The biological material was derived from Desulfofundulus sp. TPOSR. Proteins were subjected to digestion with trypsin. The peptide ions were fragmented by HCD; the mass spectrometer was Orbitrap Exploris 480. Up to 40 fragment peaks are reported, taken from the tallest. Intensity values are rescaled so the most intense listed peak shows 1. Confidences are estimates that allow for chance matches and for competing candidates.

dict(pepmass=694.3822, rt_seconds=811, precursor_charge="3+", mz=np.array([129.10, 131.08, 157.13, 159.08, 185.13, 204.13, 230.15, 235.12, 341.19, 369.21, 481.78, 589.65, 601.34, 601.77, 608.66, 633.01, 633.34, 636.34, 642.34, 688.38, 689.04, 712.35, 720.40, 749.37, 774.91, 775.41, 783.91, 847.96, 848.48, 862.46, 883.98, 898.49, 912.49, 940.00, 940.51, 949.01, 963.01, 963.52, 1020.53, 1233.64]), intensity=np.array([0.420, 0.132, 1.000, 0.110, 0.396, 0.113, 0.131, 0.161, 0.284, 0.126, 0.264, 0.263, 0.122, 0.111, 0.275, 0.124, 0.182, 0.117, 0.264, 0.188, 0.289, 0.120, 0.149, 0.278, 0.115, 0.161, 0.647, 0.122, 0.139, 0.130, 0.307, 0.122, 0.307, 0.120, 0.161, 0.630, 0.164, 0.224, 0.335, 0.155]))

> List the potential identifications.
ERTKPHVNVGTIGHVDHGK, probability 0.90

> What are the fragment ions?
| m/z | ion |
|---|---|
| 204.13 | y2 +GK |
| 341.19 | y3 +H |
| 749.37 | y7 |
| 862.46 | y8 +I |
| 963.52 | y9 +T |
| 1020.53 | y10 +G |
| 1233.64 | y12 +NV |
| 783.91 | y15++ +PHV |
| 847.96 | y16++ +K |
| 898.49 | y17++ +T |
| 848.48 | b7 |
| 129.10 | y1-H2O |
| 774.91 | y15-H2O++ |
| 775.41 | y15-NH3++ |
| 688.38 | prec-H2O+++ |

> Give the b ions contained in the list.
b7.

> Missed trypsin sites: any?
The enzyme failed to cut after R2, giving a count of 1.